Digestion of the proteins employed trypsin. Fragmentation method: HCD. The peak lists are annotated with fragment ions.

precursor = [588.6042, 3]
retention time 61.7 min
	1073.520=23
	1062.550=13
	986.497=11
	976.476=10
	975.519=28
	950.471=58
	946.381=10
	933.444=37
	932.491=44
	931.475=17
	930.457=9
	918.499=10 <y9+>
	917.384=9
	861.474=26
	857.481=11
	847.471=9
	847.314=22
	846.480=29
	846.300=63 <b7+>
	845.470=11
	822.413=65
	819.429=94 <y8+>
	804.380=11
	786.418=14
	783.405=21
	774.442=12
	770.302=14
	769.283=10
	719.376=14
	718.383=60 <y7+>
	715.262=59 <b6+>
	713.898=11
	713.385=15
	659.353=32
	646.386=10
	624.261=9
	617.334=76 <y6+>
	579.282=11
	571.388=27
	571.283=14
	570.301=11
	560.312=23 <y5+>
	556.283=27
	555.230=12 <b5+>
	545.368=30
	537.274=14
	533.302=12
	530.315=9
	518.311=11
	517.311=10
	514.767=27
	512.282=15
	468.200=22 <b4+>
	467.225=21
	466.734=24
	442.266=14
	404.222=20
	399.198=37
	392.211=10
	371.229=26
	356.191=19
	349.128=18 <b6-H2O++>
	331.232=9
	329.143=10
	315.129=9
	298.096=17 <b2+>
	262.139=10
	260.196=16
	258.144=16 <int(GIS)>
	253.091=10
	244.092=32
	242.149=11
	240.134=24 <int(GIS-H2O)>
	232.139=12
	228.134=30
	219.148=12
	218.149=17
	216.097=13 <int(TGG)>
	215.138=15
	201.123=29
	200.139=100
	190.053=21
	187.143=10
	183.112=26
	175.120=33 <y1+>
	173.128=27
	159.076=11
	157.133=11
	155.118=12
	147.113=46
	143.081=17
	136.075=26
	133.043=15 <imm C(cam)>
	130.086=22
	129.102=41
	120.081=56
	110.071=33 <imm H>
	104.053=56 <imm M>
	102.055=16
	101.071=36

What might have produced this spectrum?
HC(cam)GISC(cam)MVTTGGTNLR
Certainty: 99%
Likely co-fragmented peptide: NLQYFIHDK (2+), giving 147.113 y1+ | 228.134 b2+ | 262.139 y2+ | 356.191 b3+ | 399.198 y3+ | 512.282 y4+ | 659.353 y5+ | 822.413 y6+ | 950.471 y7+